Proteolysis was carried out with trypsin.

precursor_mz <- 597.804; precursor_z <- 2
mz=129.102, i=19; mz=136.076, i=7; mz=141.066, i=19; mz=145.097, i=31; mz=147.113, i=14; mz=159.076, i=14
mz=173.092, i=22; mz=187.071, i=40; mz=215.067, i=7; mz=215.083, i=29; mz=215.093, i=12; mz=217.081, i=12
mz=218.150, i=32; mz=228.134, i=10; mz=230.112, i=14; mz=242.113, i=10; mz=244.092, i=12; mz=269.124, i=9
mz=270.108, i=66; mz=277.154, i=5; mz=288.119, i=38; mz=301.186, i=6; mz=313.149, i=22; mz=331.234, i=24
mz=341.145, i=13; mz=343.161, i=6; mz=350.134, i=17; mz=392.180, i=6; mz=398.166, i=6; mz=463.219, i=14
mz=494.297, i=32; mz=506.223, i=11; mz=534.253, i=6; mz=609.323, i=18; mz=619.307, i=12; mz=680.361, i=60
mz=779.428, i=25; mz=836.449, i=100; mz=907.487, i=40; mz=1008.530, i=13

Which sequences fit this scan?
  ADTAGVAEYLGK, very strong

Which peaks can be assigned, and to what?
836.449 [y_8], 270.108 [b_3-H2O], 680.361 [y_6], 907.487 [y_9], 187.071 [b_2], 288.119 [b_3], 145.097 [internal TA-CO], 779.428 [y_7], 173.092 [internal TA], 129.102 [y_1-H2O], 609.323 [y_5], 463.219 [internal VAEY], 159.076 [a_2], 147.113 [y_1], 230.112 [internal TAG], 341.145 [b_4-H2O], 1008.530 [y_10], 217.081 [internal DT], 228.134 [internal AGV], 136.076 [imm. Y], 398.166 [b_5-H2O], 277.154 [internal YL]

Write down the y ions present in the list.
y1, y5, y6, y7, y8, y9 and y10.

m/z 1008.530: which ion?
m/z 1008.530 is y_10: the last 10 residues (TAGVAEYLGK), charge 1+.

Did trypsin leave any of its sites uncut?
No site was missed.

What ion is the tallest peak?
m/z 836.449 corresponds to y_8, i.e. the last 8 residues (GVAEYLGK), charge 1+.